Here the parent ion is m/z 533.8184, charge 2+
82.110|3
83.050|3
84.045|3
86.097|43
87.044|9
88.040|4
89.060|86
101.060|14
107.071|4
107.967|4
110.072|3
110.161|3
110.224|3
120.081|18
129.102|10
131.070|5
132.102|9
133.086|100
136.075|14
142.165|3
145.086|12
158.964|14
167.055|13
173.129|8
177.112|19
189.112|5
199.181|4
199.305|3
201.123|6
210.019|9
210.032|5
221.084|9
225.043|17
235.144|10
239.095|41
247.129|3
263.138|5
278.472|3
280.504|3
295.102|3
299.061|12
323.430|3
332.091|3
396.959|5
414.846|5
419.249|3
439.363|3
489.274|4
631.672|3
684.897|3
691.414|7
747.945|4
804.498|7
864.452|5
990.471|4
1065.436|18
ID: VYLFGQLVK (probable, 90%)
PTMs: none
Monoisotopic mass: 1065.6223 Da
Mass error: -0.0 ppm
Intensity explained: 19%
Cleavages seen: 2 of 8
Source protein: 4-hydroxybutyryl-CoA dehydratase (NVIE_017160, A0A060HL93)
Location: 20-28
Measured neutral mass: 1065.622 Da
Order taken from the database: V1-Y2, F4-K9
Matched peaks: {"immonium L/I": 86.097, "immonium F": 120.081, "immonium Y": 136.075, "y1-H2O": 129.102, "a2": 235.144, "y7": 804.498, "y6": 691.414, "b2": 263.138, "immonium Q-NH3": 84.045}

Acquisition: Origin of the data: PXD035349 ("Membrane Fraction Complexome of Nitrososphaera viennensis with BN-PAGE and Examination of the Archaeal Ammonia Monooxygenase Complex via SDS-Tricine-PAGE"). The biological source of the sample is Nitrososphaera viennensis EN76. Experimental condition: strain: EN76; material: membrane fraction; medium: freshwater medium with ammonium chloride and pyruvate; setting: continuous bioreactor culture; extract: n-dodecyl-beta-D-maltoside solubilised membrane proteins, gel bands. Proteins were digested with trypsin. Which instrument? Q Exactive HF. Where isotope peaks gave a fragment's charge, it was converted to its singly charged m/z.